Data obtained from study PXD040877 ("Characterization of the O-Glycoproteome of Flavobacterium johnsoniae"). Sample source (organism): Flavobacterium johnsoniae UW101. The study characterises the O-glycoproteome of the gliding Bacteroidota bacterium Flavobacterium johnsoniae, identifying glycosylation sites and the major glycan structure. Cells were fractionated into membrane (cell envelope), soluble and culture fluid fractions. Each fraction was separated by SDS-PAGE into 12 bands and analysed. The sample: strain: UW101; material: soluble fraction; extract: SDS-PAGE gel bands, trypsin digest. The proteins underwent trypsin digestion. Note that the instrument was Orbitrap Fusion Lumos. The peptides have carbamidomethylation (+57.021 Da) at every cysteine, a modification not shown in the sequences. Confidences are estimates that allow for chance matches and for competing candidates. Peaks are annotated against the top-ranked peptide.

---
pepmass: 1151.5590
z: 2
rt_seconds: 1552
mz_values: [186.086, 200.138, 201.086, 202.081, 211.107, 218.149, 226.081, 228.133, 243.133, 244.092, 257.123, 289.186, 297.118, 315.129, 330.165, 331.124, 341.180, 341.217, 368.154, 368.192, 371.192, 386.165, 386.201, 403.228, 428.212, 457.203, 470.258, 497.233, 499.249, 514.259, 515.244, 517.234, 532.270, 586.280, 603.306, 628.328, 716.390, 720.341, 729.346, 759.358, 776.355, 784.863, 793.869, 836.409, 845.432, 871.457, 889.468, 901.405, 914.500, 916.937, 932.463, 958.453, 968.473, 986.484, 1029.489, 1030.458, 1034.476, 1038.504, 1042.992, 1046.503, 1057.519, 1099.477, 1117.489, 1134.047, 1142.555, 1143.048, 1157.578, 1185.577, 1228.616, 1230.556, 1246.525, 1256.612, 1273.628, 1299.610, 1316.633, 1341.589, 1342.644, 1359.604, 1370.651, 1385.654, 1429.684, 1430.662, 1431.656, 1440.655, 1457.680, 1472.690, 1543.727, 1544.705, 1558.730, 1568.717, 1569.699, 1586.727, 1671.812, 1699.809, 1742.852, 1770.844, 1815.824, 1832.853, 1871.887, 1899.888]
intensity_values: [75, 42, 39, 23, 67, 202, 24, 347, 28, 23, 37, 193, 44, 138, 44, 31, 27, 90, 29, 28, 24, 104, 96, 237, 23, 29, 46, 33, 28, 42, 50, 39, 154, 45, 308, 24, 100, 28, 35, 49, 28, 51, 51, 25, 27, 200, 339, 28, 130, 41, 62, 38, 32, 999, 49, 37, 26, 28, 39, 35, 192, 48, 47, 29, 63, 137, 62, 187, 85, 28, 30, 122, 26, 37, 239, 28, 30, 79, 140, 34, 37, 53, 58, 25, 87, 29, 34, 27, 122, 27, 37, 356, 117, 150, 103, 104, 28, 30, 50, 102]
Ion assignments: b9 at 986.484, b15 at 1586.727, b2 at 228.133, y6 at 603.306, y13 at 1316.633, y4 at 403.228, y2 at 218.149, b8 at 871.457, y3 at 289.186, b10 at 1057.519, b11 at 1185.577, y5 at 532.270, b16 at 1699.809, b13 at 1370.651, internal N[+0.9840]AQ at 315.129, precursor-NH3++ at 1143.048, b12 at 1256.612, a15 at 1558.730, a16 at 1671.812, b17 at 1770.844, internal N[+0.9840]AQA at 386.165, a17 at 1742.852, b18 at 1899.888, y7 at 716.390, y4-NH3 at 386.201, b3 at 341.217, b14 at 1457.680, a12 at 1228.616, internal AN at 186.086, b2-NH3 at 211.107, precursor-H2O++ at 1142.555, y9 at 932.463, a11 at 1157.578, y14 at 1431.656, b15++ at 793.869, b15-H2O++ at 784.863, a18 at 1871.887, y5-NH3 at 515.244, y10-NH3 at 1029.489, b4 at 470.258, y6-NH3 at 586.280, internal LES at 330.165, y5-H2O at 514.259, a2 at 200.138, y18++ at 916.937, internal AE at 201.086, b20++ at 1042.992, internal NAA at 257.123, y13-NH3 at 1299.610, b15-NH3 at 1569.699, b14++ at 729.346, y10 at 1046.503, b9-H2O at 968.473, internal NSE at 331.124, y18 at 1832.853, b14-H2O++ at 720.341, internal LE at 243.133, y18-NH3 at 1815.824, y8 at 845.432, b15-H2O at 1568.717, b20-NH3++ at 1034.476, b14-NH3 at 1440.655, b6 at 628.328, internal EN-H2O at 226.081, internal QLE at 371.192, internal NS at 202.081, internal EN at 244.092, internal IAEN at 428.212
Top candidate: VQLESASRN[+0.9840]AQANSEIAENAAK (98%)
Modified residues: deamidation on N9
Precursor mass error: -7.0 ppm
Explained intensity: 82%
Source protein: GldL (gldL, A5FIS9)
Residues: 164-185